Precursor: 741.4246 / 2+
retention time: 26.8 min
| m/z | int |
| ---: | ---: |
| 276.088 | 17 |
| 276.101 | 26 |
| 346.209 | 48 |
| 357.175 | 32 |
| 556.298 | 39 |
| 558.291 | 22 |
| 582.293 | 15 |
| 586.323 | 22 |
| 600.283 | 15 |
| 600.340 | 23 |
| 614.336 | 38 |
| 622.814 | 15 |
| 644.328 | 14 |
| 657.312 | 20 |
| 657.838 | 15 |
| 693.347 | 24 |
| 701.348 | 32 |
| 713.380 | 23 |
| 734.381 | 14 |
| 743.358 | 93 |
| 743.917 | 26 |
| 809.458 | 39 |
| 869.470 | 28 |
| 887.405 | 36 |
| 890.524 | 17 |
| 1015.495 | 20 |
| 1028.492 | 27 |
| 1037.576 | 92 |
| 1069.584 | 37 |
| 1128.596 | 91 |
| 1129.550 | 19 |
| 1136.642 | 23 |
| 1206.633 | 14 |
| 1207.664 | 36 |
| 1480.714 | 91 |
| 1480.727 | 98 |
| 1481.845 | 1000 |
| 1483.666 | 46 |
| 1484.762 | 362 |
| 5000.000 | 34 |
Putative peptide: SVRPALGQVEVAQK - fair; else SVRPAIGQVEVAQK - speculative
These differ only by I and L, which have the same mass.
Assigned peaks (top candidate): 346.21 -> y(3); 809.46 -> b(8); 890.52 -> b(9)-18; 1037.58 -> b(10); 1136.64 -> b(11); 1207.66 -> b(12); 1481.85 -> precursor

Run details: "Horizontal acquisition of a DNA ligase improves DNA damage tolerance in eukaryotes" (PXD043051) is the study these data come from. Organism: Adineta vaga. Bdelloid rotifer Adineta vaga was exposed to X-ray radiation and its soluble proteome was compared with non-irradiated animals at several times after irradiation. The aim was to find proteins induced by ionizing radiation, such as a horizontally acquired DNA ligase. Experimental condition: material: whole animal soluble protein extract. Digested with trypsin. The measurements were made on timsTOF Pro.